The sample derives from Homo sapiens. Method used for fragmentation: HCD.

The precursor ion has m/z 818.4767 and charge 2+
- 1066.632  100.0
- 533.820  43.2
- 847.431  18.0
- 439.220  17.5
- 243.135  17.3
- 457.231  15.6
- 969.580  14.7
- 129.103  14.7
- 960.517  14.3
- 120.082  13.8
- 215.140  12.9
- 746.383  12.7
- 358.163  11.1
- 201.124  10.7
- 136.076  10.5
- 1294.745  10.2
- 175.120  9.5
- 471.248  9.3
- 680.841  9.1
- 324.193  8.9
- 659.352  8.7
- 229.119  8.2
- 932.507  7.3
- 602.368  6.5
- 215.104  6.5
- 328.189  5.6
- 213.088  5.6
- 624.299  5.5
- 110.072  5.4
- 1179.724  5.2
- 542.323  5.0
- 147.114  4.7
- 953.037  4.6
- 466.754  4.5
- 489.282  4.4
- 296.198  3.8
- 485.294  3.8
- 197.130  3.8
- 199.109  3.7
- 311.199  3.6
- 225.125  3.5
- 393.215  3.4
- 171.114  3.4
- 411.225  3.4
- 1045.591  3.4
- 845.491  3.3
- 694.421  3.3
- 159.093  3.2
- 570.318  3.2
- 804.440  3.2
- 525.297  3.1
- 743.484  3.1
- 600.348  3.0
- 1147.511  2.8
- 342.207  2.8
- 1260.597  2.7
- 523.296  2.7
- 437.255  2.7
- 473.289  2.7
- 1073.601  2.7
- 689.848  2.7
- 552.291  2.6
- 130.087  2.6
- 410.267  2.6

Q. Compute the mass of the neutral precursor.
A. Neutral mass = 2 × (m/z − 1.00728) = 1634.939 Da.

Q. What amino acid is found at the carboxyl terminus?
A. R = arginine.

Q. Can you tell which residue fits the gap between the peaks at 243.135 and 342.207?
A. The two peaks differ by 99.072; this matches valine (V), residue mass 99.068.

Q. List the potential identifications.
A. ELVDLPPETVLAALR
Confidence in the match: 99%

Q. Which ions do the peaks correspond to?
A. 175.120 = y(1); 201.124 = internal-TV; 215.104 = internal-VD; 215.140 = a(2); 225.125 = b(2)-H2O; 229.119 = internal-DL; 243.135 = b(2); 324.193 = b(3)-H2O; 328.189 = internal-LVD; 342.207 = b(3); 439.220 = b(4)-H2O; 457.231 = b(4); 485.294 = y(9)^2+; 533.820 = y(10)^2+; 542.323 = a(5); 570.318 = b(5); 743.484 = y(7); 969.580 = y(9); 1066.632 = y(10); 1179.724 = y(11); 1294.745 = y(12)

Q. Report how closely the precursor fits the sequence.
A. Computed m/z 818.4694, giving +8.9 ppm error.

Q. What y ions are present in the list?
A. y1, y7, y9, y10, y11 and y12.